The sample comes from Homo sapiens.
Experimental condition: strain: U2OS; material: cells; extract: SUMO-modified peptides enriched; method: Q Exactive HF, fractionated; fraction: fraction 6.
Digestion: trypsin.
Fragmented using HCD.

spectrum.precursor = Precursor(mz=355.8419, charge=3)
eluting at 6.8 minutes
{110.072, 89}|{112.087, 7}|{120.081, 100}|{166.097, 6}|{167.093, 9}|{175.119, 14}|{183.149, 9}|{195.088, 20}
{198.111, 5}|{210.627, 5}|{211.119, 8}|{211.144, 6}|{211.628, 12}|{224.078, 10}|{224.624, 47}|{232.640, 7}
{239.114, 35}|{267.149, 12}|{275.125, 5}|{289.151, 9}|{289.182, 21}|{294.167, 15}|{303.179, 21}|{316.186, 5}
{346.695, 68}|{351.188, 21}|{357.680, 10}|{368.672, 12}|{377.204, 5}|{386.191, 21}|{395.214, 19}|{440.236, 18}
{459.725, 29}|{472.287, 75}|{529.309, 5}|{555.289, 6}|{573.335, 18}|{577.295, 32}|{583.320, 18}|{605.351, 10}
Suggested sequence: FFGHHHQR
P(correct): 0.99
Modifications: none | Share of listed intensity explained: 47% | Taxon: Homo sapiens | Observed mass: 1064.504 Da
Fragment annotation: 110.072 imm(H), 112.087 imm(R-NH3), 120.081 imm(F), 167.093 int(GH-CO), 175.119 y1, 195.088 int(GH), 267.149 a2, 275.125 int(HH), 289.151 y4^2+, 303.179 y2, 357.680 y5^2+, 386.191 y6^2+, 440.236 y3, 459.725 y7^2+, 577.295 y4